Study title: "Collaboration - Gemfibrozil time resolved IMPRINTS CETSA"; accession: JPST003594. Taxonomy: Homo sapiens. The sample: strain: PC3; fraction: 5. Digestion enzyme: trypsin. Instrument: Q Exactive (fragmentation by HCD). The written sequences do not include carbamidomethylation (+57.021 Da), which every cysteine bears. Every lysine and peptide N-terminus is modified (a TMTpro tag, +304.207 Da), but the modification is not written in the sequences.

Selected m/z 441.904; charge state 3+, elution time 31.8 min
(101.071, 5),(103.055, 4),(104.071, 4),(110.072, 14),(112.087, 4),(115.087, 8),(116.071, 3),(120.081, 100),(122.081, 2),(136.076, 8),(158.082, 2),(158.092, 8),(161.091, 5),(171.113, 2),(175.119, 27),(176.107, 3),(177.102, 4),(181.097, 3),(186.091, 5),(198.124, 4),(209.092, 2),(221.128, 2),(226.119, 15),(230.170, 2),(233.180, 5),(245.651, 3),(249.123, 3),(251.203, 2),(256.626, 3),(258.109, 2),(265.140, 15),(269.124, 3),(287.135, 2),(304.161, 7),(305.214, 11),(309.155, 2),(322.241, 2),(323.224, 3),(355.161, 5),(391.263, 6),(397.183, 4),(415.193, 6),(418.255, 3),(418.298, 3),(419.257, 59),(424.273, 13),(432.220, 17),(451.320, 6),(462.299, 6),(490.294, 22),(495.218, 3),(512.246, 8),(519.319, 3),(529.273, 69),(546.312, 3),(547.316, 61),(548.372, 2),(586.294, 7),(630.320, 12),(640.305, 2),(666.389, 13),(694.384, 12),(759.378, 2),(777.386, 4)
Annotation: imm Q at 101.071; imm R-NH3 at 112.087; imm F at 120.081; y1-NH3 at 158.092; y1 at 175.119; int. PQ-CO at 198.124; int. FT-CO at 221.128; int. PQ at 226.119; int. FT at 249.123; y4-NH3^2 at 256.626; int. QE at 258.109; y4^2 at 265.140; y2-NH3 at 287.135; y2 at 304.161; whole tag at 305.214; int. PQE at 355.161; a1 at 391.263; y3-NH3 at 415.193; b1 at 419.257; y3 at 432.220; a2 at 462.299; b2 at 490.294; y4-NH3 at 512.246; a3 at 519.319; y4 at 529.273; b3 at 547.316; y5 at 630.320; a4 at 666.389; b4 at 694.384; y6-H2O at 759.378; y6 at 777.386
Best candidate: NAGFTPQER (99%)
PTMs: only the fixed ones; Chemical formula: C51[13C]7H91N15[15N]2O18; Calculated mass: 1322.6904 Da; Cleavages seen: 8 of 8; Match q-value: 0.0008; From protein: DNA repair nuclease/redox regulator APEX1 (APEX1, P27695); Location: 229-237